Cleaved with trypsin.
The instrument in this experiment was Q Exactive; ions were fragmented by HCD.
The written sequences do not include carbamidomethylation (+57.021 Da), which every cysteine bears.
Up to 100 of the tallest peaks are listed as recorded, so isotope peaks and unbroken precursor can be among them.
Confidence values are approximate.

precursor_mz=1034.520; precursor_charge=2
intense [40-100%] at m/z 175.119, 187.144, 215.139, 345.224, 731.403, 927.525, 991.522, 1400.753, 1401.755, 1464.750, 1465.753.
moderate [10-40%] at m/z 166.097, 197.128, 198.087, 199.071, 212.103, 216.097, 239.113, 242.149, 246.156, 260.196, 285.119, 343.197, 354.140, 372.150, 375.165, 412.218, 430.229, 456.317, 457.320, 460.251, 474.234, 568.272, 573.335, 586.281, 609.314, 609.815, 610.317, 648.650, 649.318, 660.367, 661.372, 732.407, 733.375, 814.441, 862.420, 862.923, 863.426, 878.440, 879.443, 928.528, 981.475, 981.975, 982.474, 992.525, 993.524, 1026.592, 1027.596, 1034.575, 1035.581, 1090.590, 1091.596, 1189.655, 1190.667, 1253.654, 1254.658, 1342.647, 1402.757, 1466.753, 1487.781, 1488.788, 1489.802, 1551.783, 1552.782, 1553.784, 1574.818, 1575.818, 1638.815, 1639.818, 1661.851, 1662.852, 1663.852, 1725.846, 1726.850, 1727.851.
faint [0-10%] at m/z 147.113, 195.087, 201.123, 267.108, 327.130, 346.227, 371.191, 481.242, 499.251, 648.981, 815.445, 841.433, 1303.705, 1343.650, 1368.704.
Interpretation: TLQSSSPNYVLM[Oxidation]ASLDVAR (confident)
PTMs: oxidation on M12
Chemical formula: C88H146N24O31S
Monoisotopic mass: 2067.0307 Da
Share of listed intensity explained: 73%
Bond coverage: 16 of 18
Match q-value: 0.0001
Protein: Arginine decarboxylase (COPRO5265_0657, B5Y8A8)
Position in protein: 255-273
Taxon: Coprothermobacter proteolyticus
Measured neutral mass: 2067.025 Da
Residues the ladder does not order: T1-L2, P7-N8
Annotation:
175.119 → y1
187.144 → a2
197.128 → b2-H2O
215.139 → b2
246.156 → y2
343.197 → b3
345.224 → y3
346.227 → y3 M+1
375.165 → int(PNY)
412.218 → b4-H2O
430.229 → b4
460.251 → y4
474.234 → int(PNYV)
499.251 → b5-H2O
573.335 → y5
586.281 → b6-H2O
660.367 → y6
661.372 → y6 M+1
731.403 → y7
732.407 → y7 M+1
814.441 → y8-CH4SO
815.445 → y8-CH4SO M+1
878.440 → y8
879.443 → y8 M+1
927.525 → y9-CH4SO
928.528 → y9-CH4SO M+1
991.522 → y9
992.525 → y9 M+1
993.524 → y9 M+2
1026.592 → y10-CH4SO
1027.596 → y10-CH4SO M+1
1090.590 → y10
1091.596 → y10 M+1
1189.655 → y11-CH4SO
1190.667 → y11-CH4SO M+1
1253.654 → y11
1254.658 → y11 M+1
1303.705 → y12-CH4SO
1400.753 → y13-CH4SO
1401.755 → y13-CH4SO M+1
1402.757 → y13-CH4SO M+2
1464.750 → y13
1465.753 → y13 M+1
1466.753 → y13 M+2
1487.781 → y14-CH4SO
1488.788 → y14-CH4SO M+1
1489.802 → y14-CH4SO M+2
1551.783 → y14
1552.782 → y14 M+1
1553.784 → y14 M+2
1574.818 → y15-CH4SO
1575.818 → y15-CH4SO M+1
1638.815 → y15
1639.818 → y15 M+1
1661.851 → y16-CH4SO
1662.852 → y16-CH4SO M+1
1663.852 → y16-CH4SO M+2
1725.846 → y16
1726.850 → y16 M+1
1727.851 → y16 M+2